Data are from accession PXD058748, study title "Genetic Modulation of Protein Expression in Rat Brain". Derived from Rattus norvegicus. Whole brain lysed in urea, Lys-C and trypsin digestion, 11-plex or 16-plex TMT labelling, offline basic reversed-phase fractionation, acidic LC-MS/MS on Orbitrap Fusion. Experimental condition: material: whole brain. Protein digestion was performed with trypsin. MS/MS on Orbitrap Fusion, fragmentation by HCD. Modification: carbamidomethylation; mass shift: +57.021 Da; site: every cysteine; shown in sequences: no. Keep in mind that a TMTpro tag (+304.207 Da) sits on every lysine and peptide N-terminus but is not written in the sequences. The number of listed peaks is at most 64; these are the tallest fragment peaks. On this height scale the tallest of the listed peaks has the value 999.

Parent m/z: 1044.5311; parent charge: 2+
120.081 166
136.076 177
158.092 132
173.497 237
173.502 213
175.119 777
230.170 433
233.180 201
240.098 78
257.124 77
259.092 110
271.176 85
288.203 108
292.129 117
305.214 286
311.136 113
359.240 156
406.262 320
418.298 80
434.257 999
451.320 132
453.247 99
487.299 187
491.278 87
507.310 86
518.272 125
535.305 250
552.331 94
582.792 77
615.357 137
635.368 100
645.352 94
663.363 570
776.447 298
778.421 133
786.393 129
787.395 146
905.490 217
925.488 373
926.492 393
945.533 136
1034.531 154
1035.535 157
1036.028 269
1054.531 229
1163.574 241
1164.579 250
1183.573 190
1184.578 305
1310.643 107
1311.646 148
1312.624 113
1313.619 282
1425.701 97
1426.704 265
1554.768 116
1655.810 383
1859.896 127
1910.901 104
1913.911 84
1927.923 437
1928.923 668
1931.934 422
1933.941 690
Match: ETQLEEEFYQQALR [99%]
Mods: only the fixed ones | Formula: C86[13C]7H143N21[15N]2O31 | Precursor mass error: -0.9 ppm | Bond coverage: 13 of 13 | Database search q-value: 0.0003 | Protein's organism: Rattus norvegicus | Precursor neutral mass: 2087.048 Da | Residues whose order the peaks leave open: none
Fragment annotation:
120.081 166 imm F
136.076 177 imm Y
158.092 132 y1-NH3+
173.497 237 none
173.502 213 none
175.119 777 y1+
230.170 433 none
233.180 201 none
240.098 78 none
257.124 77 internal QQ
259.092 110 internal EE
271.176 85 y2-NH3+
288.203 108 y2+
292.129 117 internal YQ
305.214 286 cleaved tag
311.136 113 none
359.240 156 y3+
406.262 320 a1+
418.298 80 none
434.257 999 b1+
451.320 132 none
453.247 99 none
487.299 187 y4+
491.278 87 none
507.310 86 a2+
518.272 125 none
535.305 250 b2+
552.331 94 none
582.792 77 none
615.357 137 y5+
635.368 100 a3+
645.352 94 b3-H2O+
663.363 570 b3+
776.447 298 b4+
778.421 133 y6+
786.393 129 none
787.395 146 none
905.490 217 b5+
925.488 373 y7+
926.492 393 y7+ M+1
945.533 136 none
1034.531 154 b6+
1035.535 157 p-H2O++
1036.028 269 p-NH3++
1054.531 229 y8+
1163.574 241 b7+
1164.579 250 b7+ M+1
1183.573 190 y9+
1184.578 305 none
1310.643 107 b8+
1311.646 148 b8+ M+1
1312.624 113 y10+
1313.619 282 none
1425.701 97 y11+
1426.704 265 none
1554.768 116 none
1655.810 383 none
1859.896 127 none
1910.901 104 none
1913.911 84 none
1927.923 437 none
1928.923 668 none
1931.934 422 none
1933.941 690 none